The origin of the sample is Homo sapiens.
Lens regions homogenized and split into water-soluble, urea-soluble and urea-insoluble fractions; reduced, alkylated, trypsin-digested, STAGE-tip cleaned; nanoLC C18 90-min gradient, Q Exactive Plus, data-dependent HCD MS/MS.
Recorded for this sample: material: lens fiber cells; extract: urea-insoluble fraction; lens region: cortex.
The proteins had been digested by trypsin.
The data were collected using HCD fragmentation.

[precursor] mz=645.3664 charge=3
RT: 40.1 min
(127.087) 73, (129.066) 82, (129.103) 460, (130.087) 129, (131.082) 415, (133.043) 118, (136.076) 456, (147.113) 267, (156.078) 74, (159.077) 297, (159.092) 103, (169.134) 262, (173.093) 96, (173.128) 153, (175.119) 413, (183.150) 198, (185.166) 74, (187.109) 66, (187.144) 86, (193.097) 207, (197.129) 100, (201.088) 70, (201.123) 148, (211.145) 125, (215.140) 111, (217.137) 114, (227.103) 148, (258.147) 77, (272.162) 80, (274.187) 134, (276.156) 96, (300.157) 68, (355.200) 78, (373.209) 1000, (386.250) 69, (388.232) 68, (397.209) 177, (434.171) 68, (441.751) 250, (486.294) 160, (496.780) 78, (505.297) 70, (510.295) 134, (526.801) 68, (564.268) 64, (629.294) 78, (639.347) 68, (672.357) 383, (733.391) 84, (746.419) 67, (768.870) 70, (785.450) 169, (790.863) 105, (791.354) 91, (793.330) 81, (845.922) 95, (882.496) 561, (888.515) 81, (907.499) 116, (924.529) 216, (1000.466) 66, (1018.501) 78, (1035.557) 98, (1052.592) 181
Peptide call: SALK(carb)RPVEQPLGEIPEK
Probability: 0.90
Elemental formula: C85H144N24O27
Calculated monoisotopic mass: 1933.0633 Da
Cleavages seen: 11 of 16
Observed mass: 1933.077 Da
Marked peaks: 129.10: y1-H2O; 130.09: y1-NH3; 131.08: a2; 147.11: y1; 159.08: b2; 169.13: internal PV-CO; 183.15: internal PL-CO; 187.11: y3^2; 197.13: internal PV; 211.15: internal PL; 227.10: internal PE; 258.15: y2-H2O; 272.16: b3; 276.16: y2; 300.16: internal LGE; 355.20: y3-H2O; 373.21: y3; 397.21: internal PLGE; 441.75: y8^2; 486.29: y4; 496.78: y9-H2O^2; 510.30: internal PLGEI; 526.80: b9^2; 672.36: y6; 746.42: y13^2; 785.45: y7; 882.50: y8; 888.52: y15^2; 907.50: b8-NH3; 924.53: b8; 1035.56: b9-NH3; 1052.59: b9